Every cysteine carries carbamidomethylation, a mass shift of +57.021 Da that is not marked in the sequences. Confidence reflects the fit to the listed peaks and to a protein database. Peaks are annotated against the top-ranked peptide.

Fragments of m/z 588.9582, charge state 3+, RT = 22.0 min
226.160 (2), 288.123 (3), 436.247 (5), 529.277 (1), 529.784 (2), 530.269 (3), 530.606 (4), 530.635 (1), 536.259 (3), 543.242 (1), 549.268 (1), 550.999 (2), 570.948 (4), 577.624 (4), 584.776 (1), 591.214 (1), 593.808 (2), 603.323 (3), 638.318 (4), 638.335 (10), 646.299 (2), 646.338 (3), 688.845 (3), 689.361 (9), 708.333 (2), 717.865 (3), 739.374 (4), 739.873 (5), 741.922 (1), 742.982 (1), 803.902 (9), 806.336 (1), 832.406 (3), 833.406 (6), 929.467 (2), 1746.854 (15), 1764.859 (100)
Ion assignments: 549.268 [y5], 646.338 [y6], 436.247 [y8²⁺], 529.277 [y10²⁺], 638.335 [y12²⁺], 688.845 [y13²⁺], 739.374 [y14²⁺], 803.902 [y15²⁺], 832.406 [y16²⁺], 288.123 [b3], 708.333 [b7], 593.808 [y11-H2O²⁺], 543.242 [b6-H2O], 1764.859 [precursor], 739.873 [y14²⁺ iso1]
Top candidate: TGETTAFGEPKPGPYGR (0.99)
Modified residues: none
Molecular formula: C78H117N21O26
Error: +2.8 ppm
Explained intensity: 67%
Backbone bonds with an ion: 9 of 16
Source protein: WW domain-containing protein (CHLRE_09g408700v5, A0A2K3DFH5)
Protein positions: 129-145
Measured neutral mass: 1763.853 Da

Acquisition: The sample under study is from Chlamydomonas reinhardtii. Sample conditions: material: purified mitochondria; extract: immunoprecipitation eluate. The digestion used trypsin. Mass spectrometer: Q Exactive.